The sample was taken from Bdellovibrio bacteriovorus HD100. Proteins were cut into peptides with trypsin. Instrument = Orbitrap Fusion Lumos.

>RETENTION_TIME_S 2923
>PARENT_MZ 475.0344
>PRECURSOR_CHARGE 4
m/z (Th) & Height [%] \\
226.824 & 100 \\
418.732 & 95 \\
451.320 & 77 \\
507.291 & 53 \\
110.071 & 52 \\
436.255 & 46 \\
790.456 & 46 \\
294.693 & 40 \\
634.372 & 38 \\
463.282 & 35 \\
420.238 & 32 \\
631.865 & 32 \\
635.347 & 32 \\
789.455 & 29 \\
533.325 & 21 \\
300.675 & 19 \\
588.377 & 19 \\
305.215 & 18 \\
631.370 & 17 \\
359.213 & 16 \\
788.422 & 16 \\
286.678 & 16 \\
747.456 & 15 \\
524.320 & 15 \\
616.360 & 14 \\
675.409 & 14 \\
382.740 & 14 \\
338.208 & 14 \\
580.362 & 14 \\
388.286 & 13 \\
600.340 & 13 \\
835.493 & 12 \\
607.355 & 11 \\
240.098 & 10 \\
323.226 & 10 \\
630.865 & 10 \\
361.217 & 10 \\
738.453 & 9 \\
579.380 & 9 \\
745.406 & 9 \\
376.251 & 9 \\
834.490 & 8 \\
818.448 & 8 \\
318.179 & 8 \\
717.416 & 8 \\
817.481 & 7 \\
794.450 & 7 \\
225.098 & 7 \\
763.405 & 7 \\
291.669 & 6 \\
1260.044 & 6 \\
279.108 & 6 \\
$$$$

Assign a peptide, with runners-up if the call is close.
[TMTpro]-ASHAPVLSIHEK[TMTpro] [0.98]

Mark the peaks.
451.320,y1+
110.071,Imm-H
463.282,b2+
300.675,b3++
305.215,whole tag
359.213,y3++
580.362,y2+
600.340,b3+
376.251,b1+
717.416,y3+
291.669,b3-H2O++

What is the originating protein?
DNA 3'-5' helicase (Bd3139, Q6MIL6), residues 687 to 698.